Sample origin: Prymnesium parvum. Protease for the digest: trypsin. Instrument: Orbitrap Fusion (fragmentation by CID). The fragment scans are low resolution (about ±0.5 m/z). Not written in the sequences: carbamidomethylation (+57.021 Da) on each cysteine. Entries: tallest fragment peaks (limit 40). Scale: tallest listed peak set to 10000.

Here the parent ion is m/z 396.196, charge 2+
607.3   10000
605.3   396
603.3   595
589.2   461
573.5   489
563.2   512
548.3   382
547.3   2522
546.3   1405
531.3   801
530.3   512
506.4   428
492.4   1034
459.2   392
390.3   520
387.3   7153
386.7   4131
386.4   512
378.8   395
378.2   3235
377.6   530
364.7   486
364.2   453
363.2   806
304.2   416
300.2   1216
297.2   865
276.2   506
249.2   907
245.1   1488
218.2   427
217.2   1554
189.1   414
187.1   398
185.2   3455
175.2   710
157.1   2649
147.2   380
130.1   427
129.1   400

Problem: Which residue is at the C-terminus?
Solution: Arginine (R).

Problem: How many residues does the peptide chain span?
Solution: Number of residues: 7.

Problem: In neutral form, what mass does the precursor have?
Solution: 790.377 Da, where the mass equals 2 times (m/z − 1.00728).

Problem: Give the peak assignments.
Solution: 175.2 = y1, 276.2 = y2, 363.2 = y3, 492.4 = y4, 607.3 = y5, 304.2 = y5^2, 185.2 = b2, 300.2 = b3, 157.1 = y1-H2O or a2, 387.3 = precursor-H2O^2

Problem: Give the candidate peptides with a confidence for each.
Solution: ALDESTR
Conf.: 95%
Alternative assignments: -

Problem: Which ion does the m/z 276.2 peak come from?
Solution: m/z 276.2, ion y2, the last 2 residues (TR), charge 1+.